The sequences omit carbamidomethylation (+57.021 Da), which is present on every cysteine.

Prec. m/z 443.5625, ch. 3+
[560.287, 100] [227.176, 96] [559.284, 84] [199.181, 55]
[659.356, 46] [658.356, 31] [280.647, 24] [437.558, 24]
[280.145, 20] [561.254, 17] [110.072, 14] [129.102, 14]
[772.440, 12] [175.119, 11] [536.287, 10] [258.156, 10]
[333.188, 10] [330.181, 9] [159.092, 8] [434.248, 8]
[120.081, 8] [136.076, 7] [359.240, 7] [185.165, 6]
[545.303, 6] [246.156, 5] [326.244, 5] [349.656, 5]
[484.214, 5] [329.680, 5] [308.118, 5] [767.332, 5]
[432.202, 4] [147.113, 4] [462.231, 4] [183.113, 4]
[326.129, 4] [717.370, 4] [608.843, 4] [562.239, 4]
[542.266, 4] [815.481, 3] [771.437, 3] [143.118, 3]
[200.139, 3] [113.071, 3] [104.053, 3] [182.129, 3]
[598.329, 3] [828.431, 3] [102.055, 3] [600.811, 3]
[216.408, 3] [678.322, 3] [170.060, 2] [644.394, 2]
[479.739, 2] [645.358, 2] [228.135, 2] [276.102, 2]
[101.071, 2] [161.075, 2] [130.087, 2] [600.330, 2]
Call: QESRPGEWLAR - 90%
Matched intensity: 12%; Bond coverage: 6 of 10; From protein: Protein HTATIP2 (Htatip2, Q9Z2G9); Residues whose order the peaks leave open: S3-R4, P5-W8
Fragment annotation:
[560.287, 100][?] [227.176, 96][?] [559.284, 84][?] [199.181, 55][?]
[659.356, 46][?] [658.356, 31][?] [280.647, 24][?] [437.558, 24][parent-H2O+++]
[280.145, 20][?] [561.254, 17][?] [110.072, 14][?] [129.102, 14][?]
[772.440, 12][?] [175.119, 11][y1] [536.287, 10][y9++] [258.156, 10][?]
[333.188, 10][?] [330.181, 9][?] [159.092, 8][imm(W)] [434.248, 8][?]
[120.081, 8][?] [136.076, 7][?] [359.240, 7][y3] [185.165, 6][?]
[545.303, 6][?] [246.156, 5][y2] [326.244, 5][?] [349.656, 5][?]
[484.214, 5][b4-NH3] [329.680, 5][?] [308.118, 5][?] [767.332, 5][b7-NH3]
[432.202, 4][?] [147.113, 4][?] [462.231, 4][?] [183.113, 4][?]
[326.129, 4][?] [717.370, 4][?] [608.843, 4][?] [562.239, 4][?]
[542.266, 4][b9++] [815.481, 3][?] [771.437, 3][?] [143.118, 3][?]
[200.139, 3][?] [113.071, 3][?] [104.053, 3][?] [182.129, 3][?]
[598.329, 3][?] [828.431, 3][y7] [102.055, 3][imm(E)] [600.811, 3][y10++]
[216.408, 3][?] [678.322, 3][?] [170.060, 2][?] [644.394, 2][?]
[479.739, 2][?] [645.358, 2][?] [228.135, 2][?] [276.102, 2][?]
[101.071, 2][a1] [161.075, 2][?] [130.087, 2][?] [600.330, 2][?]

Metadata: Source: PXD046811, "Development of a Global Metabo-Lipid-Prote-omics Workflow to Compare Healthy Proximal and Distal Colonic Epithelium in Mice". The biological material was derived from Mus musculus. Experimental condition: genotype: wild type; health: healthy. Proteolysis was carried out with trypsin. Peptides were fragmented with HCD and the spectra were recorded on Q Exactive HF-X.